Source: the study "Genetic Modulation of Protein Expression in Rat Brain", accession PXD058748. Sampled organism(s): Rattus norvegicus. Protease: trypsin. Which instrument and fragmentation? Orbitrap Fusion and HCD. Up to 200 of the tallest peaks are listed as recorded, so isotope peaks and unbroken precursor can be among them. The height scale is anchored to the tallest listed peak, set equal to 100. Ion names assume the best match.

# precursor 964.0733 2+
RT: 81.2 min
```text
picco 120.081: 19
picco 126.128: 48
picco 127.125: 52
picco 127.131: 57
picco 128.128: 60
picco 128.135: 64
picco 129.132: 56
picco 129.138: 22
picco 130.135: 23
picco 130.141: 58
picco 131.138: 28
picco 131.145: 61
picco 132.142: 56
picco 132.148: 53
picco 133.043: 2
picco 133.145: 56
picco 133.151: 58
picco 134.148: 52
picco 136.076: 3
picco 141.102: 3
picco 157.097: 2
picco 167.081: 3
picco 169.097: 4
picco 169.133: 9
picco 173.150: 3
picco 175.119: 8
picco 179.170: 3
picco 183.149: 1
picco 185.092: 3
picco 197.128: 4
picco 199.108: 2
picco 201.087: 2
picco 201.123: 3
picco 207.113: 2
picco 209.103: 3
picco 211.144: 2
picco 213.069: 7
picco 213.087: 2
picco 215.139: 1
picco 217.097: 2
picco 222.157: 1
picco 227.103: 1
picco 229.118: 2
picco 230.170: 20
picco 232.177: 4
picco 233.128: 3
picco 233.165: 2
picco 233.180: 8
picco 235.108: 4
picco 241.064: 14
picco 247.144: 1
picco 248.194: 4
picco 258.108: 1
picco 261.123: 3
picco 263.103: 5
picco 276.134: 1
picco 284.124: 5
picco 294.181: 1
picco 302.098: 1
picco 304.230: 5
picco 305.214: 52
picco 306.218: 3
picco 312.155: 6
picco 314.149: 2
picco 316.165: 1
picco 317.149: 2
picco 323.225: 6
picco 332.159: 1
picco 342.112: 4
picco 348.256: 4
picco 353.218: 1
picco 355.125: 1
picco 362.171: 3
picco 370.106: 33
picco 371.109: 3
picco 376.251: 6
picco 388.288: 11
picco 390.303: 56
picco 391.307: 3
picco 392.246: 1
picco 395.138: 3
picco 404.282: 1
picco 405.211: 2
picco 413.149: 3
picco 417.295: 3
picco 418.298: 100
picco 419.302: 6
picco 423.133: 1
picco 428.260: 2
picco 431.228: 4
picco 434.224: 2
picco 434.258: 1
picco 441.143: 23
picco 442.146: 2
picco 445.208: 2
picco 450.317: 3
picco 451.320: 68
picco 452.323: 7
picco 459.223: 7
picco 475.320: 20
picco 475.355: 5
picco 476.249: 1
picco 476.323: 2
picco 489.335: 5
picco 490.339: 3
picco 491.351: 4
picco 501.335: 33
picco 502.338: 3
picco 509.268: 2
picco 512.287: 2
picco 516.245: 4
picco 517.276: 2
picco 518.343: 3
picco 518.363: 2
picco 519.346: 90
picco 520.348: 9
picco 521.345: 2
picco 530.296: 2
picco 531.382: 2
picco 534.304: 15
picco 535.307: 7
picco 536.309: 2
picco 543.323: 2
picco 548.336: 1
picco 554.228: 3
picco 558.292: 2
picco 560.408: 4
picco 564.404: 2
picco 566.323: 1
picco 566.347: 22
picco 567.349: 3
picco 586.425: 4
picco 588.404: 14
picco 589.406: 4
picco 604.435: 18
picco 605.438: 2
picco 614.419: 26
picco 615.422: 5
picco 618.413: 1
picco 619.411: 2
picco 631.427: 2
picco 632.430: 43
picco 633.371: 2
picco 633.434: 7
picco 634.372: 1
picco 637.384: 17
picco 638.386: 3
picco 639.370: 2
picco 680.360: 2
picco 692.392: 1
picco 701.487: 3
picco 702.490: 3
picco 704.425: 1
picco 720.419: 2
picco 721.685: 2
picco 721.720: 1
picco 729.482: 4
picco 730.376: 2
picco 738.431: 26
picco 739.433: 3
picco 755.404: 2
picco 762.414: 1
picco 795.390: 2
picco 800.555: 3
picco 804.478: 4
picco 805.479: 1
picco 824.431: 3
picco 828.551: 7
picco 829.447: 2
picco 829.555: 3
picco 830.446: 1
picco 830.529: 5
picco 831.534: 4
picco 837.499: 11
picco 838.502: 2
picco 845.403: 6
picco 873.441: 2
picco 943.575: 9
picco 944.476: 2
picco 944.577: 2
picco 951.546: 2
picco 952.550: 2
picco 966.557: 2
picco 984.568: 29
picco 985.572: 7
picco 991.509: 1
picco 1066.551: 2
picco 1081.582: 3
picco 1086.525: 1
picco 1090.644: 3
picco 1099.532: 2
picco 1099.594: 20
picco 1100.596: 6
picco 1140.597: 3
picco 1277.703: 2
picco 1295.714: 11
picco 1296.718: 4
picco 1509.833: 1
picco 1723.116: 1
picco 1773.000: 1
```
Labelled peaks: imm F = 120.081; reporter ion = 126.128; reporter ion = 127.125; reporter ion = 127.131; reporter ion = 128.128; reporter ion = 128.135; reporter ion = 129.132; reporter ion = 129.138; reporter ion = 130.135; reporter ion = 130.141; reporter ion = 131.138; reporter ion = 131.145; reporter ion = 132.142; reporter ion = 132.148; reporter ion = 133.145; reporter ion = 133.151; reporter ion = 134.148; internal PV-CO = 169.133; internal LP-CO = 183.149; internal PV = 197.128; internal VT = 201.123; internal LP = 211.144; internal TL = 215.139; internal DF-CO = 235.108; internal FV = 247.144; internal DF = 263.103; whole tag = 305.214; whole tag M+1 = 306.218; internal PVD = 312.155; internal VDF = 362.171; a1 = 390.303; a1 M+1 = 391.307; b1 = 418.298; b1 M+1 = 419.302; y1 = 451.320; y1 M+1 = 452.323; internal PVDF = 459.223; a2 = 491.351; b2-H2O = 501.335; b2-H2O M+1 = 502.338; b2 = 519.346; b2 M+1 = 520.348; y2-H2O = 548.336; internal PVDFV = 558.292; y2 = 566.347; y2 M+1 = 567.349; a3 = 604.435; a3 M+1 = 605.438; b3-H2O = 614.419; b3-H2O M+1 = 615.422; b3 = 632.430; b3 M+1 = 633.434; y3 = 637.384; y3 M+1 = 638.386; a4 = 701.487; y4-H2O = 720.419; b4 = 729.482; y4 = 738.431; y4 M+1 = 739.433; a5 = 800.555; b5 = 828.551; b5 M+1 = 829.555; y5 = 837.499; y5 M+1 = 838.502; b6 = 943.575; b6 M+1 = 944.577; y6-H2O = 966.557; y6 = 984.568; y6 M+1 = 985.572; y7-H2O = 1081.582; b7 = 1090.644; y7 = 1099.594; y7 M+1 = 1100.596; y9-H2O = 1277.703; y9 = 1295.714; y9 M+1 = 1296.718
Interpretation: [TMTpro]-ITLPVDFVTADK[TMTpro]
Match confidence: 99%
Molecular formula: C77[13C]14H149N15[15N]4O25 | Calculated monoisotopic mass: 1926.1323 Da | Precursor error: -0.1 ppm | Cleavages seen: 11 of 11 | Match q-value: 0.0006 | Residues whose order the peaks leave open: none